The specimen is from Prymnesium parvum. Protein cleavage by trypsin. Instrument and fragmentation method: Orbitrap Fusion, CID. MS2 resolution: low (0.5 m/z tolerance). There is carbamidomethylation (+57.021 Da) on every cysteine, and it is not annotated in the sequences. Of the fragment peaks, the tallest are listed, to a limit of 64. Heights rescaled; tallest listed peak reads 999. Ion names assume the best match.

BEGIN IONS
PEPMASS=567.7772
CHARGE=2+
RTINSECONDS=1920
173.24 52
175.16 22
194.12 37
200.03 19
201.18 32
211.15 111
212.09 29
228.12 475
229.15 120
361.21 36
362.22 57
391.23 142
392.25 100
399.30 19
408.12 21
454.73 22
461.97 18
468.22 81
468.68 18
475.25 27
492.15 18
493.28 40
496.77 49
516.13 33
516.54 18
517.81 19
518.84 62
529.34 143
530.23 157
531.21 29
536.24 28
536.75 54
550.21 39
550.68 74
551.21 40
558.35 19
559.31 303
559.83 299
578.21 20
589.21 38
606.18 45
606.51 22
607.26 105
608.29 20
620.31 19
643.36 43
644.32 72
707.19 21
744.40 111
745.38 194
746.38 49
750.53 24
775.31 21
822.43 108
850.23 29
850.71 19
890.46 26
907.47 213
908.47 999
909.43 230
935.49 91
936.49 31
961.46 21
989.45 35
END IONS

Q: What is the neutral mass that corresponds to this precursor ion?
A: By the relation M = (m/z − 1.00728) × 2, M is 1133.540 Da.

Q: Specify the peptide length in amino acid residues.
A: Number of residues: 10.

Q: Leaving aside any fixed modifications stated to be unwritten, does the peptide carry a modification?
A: No, none to report.

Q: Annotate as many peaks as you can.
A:
* 175.16 = y1
* 361.21 = y3
* 529.34 = y5
* 643.36 = y6
* 744.40 = y7
* 907.47 = y8
* 228.12 = b2
* 391.23 = b3
* 606.18 = b5
* 890.46 = y8-NH3
* 211.15 = b2-NH3
* 475.25 = b4-NH3
* 589.21 = b5-NH3

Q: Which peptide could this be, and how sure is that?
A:
1. VQYTNPAGER: 0.99

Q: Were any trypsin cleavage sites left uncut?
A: No, none.